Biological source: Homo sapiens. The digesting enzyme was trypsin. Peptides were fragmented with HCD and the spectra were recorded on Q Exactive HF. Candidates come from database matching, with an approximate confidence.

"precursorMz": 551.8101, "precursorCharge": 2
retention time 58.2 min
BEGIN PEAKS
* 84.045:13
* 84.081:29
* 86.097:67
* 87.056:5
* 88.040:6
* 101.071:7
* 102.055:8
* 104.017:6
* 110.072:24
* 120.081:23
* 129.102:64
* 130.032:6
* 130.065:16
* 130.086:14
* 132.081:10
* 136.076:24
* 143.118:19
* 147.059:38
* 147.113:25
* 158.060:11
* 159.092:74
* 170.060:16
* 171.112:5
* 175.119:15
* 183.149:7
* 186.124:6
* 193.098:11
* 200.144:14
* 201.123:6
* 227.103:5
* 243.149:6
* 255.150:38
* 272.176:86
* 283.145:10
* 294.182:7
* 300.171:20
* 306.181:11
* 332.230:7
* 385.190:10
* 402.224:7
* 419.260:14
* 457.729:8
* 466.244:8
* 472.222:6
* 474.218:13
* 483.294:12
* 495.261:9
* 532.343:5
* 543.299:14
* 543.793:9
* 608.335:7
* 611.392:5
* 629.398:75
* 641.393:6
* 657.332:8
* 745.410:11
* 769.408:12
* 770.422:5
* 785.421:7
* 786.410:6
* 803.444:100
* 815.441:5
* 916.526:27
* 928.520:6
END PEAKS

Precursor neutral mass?
1101.606 Da, where the mass equals 2 times (m/z − 1.00728).

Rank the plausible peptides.
WLC(+71.04)PLSGKK (90%)

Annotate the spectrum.
803.444  y7
272.176  a2
629.398  y6
159.092  imm(W)
86.097  imm(L/I)
129.102  y1-H2O
84.081  imm(K-NH3)
916.526  y8
147.113  y1
300.171  b2
543.299  parent-NH3++
130.086  y1-NH3
419.260  y4
474.218  b3
483.294  internal-PLSGK
385.190  internal-LC(+71.04)P
332.230  y3
402.224  y7++
786.410  y7-NH3
186.124  internal-GK
201.123  internal-LS
472.222  internal-C(+71.04)PLS
611.392  y6-H2O
532.343  y5

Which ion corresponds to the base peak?
m/z 803.444 represents y7, namely the last 7 residues (CPLSGKK), charge 1+.

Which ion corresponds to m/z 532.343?
The peak at m/z 532.343 is assigned to y5, which represents the last 5 residues (LSGKK), charge 1+.